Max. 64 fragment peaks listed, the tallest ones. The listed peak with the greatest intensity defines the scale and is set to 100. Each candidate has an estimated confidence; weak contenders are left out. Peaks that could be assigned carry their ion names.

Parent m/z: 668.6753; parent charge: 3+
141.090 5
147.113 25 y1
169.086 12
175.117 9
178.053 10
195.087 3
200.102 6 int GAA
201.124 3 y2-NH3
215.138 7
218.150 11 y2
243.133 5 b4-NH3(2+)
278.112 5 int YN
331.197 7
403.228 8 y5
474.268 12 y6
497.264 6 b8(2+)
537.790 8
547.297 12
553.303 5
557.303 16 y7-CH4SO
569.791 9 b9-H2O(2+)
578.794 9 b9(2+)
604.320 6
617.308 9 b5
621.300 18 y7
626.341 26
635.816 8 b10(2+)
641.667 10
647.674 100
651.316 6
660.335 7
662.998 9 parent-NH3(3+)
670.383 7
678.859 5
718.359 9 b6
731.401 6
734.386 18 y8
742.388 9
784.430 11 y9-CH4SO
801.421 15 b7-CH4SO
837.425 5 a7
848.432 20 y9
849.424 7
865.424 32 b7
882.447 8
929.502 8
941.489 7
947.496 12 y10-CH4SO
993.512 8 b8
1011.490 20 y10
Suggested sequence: VM[+15.9949]RVDTFKYNLM[+15.9949]AGGAAK - 0.99
Mods: oxidation on M2 and oxidation on M12
Calculated mass: 2002.9969 Da
Explained intensity: 52%
Bonds covered: 11 of 17
From protein: Vitellogenin-A1 (LOC108714181, A0A1L8GLM1)
Residues: 632-649
Protein's organism: Xenopus laevis
Neutral mass: 2003.004 Da
Residues whose order the peaks leave open: V1-D5, G14-A16

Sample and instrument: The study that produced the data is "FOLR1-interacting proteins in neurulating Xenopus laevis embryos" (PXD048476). Biological source: Xenopus laevis. Digestion protease: trypsin. Mass spectrometer used: Q Exactive.